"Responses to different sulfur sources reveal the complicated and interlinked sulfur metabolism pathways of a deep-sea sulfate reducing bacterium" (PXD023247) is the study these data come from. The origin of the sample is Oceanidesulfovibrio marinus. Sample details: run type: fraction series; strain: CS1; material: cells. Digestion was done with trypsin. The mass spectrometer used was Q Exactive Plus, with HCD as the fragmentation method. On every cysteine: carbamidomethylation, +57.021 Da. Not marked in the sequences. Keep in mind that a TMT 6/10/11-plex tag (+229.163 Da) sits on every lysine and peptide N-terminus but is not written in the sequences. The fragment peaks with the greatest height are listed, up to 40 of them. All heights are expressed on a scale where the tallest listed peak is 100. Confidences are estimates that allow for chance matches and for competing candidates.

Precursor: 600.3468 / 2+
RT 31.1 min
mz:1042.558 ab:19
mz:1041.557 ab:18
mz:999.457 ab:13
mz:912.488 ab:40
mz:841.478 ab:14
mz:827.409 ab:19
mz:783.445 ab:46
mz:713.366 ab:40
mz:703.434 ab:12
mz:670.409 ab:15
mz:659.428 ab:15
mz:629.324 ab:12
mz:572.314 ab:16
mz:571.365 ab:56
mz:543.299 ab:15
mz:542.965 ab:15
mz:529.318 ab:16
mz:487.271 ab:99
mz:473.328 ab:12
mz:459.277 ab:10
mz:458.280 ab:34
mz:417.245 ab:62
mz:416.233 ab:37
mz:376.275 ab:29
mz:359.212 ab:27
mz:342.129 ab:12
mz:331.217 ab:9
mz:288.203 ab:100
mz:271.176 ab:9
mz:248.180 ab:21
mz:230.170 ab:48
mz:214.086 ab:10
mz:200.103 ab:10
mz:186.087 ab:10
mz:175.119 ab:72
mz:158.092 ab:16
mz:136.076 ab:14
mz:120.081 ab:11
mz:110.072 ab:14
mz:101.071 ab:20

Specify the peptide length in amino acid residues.
It has 8 residues.

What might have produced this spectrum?
EVLPDELR, 0.99

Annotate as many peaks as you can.
175.12: y(1) +R, 288.20: y(2) +L, 417.25: y(3) +E, 629.32: y(5) +PD, 841.48: y(7) +VL, 359.21: b(1) +E, 458.28: b(2) +V, 571.37: b(3) +L, 783.45: b(5) +PD, 912.49: b(6) +E, 158.09: y(1)-NH3, 271.18: y(2)-NH3, 331.22: a(1), 342.13: internal PDE, 230.17: intact tag

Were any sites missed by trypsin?
Zero missed sites.

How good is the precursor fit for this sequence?
Theory gives m/z 600.3453; the error is then +2.5 ppm.

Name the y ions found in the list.
y1, y2, y3, y5 and y7.

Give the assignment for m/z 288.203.
That peak, m/z 288.203, is y(2): the last 2 residues (LR), charge 1+.